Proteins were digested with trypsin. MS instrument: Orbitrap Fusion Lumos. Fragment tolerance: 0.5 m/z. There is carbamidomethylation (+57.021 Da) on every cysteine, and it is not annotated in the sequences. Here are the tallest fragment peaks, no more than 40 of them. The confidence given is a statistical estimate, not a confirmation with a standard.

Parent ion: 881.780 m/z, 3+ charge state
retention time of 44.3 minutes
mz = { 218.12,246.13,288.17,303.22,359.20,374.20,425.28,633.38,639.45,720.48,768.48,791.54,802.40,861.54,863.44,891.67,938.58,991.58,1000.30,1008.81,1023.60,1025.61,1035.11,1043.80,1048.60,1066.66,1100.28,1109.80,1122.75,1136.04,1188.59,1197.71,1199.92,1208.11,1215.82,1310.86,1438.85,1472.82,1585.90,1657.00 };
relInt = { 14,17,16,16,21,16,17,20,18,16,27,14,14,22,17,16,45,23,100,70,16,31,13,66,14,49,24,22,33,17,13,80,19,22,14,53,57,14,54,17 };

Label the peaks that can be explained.
288.17 y2 | 425.28 y3 | 639.45 y5 | 768.48 y6 | 938.58 y8 | 1066.66 y9 | 1197.71 y10 | 1310.86 y11 | 1438.85 y12 | 1585.90 y13 | 1657.00 y14 | 1000.30 y17^2 | 1043.80 y18^2 | 1100.28 y19^2 | 1136.04 y20^2 | 1199.92 y22^2 | 246.13 b2 | 303.22 b3 | 374.20 b4 | 1048.60 y9-H2O | 1188.59 b12-NH3 | 218.12 a2

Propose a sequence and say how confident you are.
NMGAALSPMNAFQLMQGIETLHLR [high]

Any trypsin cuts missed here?
None.